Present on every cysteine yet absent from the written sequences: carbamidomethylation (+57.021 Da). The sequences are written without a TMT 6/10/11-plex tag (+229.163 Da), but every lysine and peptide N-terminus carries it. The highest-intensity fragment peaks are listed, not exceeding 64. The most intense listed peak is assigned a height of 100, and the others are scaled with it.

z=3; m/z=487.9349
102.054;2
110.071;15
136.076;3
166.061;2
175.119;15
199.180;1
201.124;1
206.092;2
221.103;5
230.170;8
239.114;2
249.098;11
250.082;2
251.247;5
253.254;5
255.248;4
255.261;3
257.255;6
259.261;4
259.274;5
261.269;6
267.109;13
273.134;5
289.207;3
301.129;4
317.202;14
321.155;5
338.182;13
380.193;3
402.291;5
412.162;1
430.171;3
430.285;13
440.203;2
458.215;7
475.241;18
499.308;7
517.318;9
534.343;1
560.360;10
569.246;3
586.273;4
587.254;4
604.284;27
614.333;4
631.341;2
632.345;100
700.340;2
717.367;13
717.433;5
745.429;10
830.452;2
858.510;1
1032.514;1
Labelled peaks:
ion	m/z
E immonium	102.05
H immonium	110.07
Y immonium	136.08
y1	175.12
int(LS)	201.12
tag ion	230.17
int(EH-CO)	239.11
int(EH-H2O)	249.10
int(EH)	267.11
int(HY-CO)	273.13
a1	289.21
int(HY)	301.13
b1	317.20
y2-NH3	321.16
y2	338.18
int(IEH)	380.19
a2	402.29
int(EHY-H2O)	412.16
int(EHY)	430.17
b2	430.29
y3-NH3	458.22
y3	475.24
b3-H2O	499.31
b3	517.32
y4-H2O	586.27
y4-NH3	587.25
y4	604.28
b4-H2O	614.33
b4	632.35
y5-NH3	700.34
y5	717.37
a5	717.43
b5	745.43
y6	830.45
b6	858.51
y8	1032.51
Putative peptide: SLSDLIEHYR (prob. 0.99)
Monoisotopic mass: 1460.7826 Da; Explained intensity: 84%; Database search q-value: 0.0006; Precursor neutral mass: 1460.783 Da; Stretches of unproven order: none

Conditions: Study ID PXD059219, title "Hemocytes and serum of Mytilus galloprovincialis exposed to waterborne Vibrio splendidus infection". Taxon: Mytilus galloprovincialis. Conditions of this sample: run type: fraction series; material: hemocytes; tmt mix: 5 control and 5 Vibrio splendidus infected pools; fraction: high pH fraction 5. Proteolytic enzyme: trypsin. Acquisition was done on LTQ Orbitrap Elite.